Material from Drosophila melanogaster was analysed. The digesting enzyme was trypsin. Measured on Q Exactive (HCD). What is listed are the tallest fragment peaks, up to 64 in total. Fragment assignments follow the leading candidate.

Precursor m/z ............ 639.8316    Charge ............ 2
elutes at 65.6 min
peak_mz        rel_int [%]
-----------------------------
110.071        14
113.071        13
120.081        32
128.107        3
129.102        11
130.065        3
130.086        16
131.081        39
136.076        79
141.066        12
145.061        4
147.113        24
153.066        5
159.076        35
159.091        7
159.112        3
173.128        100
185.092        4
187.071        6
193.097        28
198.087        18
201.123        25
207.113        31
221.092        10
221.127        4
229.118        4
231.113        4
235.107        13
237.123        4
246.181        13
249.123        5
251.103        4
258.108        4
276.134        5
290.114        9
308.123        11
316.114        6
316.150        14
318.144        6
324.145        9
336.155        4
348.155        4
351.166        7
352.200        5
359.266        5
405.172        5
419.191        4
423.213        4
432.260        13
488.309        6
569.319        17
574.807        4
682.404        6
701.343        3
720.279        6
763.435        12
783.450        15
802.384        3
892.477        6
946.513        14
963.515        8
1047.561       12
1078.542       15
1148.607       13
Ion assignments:
147.113	y1 +K
246.181	y2 +V
359.266	y3 +L
488.309	y4 +E
763.435	y6 +FQ
892.477	y7 +E
963.515	y8 +A
1078.542	y9 +D
201.123	b2 +SL
316.150	b3 +D
129.102	y1-H2O
130.086	y1-NH3
173.128	a2
316.114	internal DAE
348.155	internal AEF
120.081	imm(F)
Sequence: SLDAEFQELVK
Posterior probability: 0.99
Modified residues: none | Chemical formula: C57H91N13O20 | Calculated mass: 1277.6503 Da | Bond coverage: 8 of 10 | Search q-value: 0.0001 | Neutral mass: 1277.649 Da